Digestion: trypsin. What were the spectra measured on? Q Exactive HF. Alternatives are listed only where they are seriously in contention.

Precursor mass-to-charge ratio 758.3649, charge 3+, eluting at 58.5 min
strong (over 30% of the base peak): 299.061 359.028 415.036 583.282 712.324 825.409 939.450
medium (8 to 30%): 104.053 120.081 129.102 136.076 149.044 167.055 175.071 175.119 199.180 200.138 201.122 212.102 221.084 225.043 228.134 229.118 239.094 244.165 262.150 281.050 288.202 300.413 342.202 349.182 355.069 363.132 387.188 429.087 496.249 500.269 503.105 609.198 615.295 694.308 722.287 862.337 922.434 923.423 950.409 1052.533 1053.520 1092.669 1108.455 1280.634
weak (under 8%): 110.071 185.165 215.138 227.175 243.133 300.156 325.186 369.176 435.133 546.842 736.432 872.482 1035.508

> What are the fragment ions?
immonium M 104.053, immonium F 120.081, b2 175.071, y1 175.119, LI-CO internal 199.180, IN-CO internal 200.138, IS internal 201.122, IE-CO internal 215.138, LI internal 227.175, IN internal 228.134, DI internal 229.118, IE internal 243.133, y2 262.150, AID internal 300.156, IDL internal 342.202, y3 349.182, b4 363.132, DISA internal 387.188, MGMD internal 435.133, y4 496.249, y5 583.282, b6 609.198, y6-H2O 694.308, y6 712.324, b7 722.287, y7 825.409, b9-H2O 862.337, y8 939.450, y9-NH3 1035.508, y9 1052.533, b11 1108.455, y11 1280.634

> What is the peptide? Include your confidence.
SSMGMDISAIDLINIESFSSR
Est. probability: 99%

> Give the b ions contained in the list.
b2, b4, b6, b7 and b11.

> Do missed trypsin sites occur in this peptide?
The peptide contains none.

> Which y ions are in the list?
y1, y2, y3, y4, y5, y6, y7, y8, y9 and y11.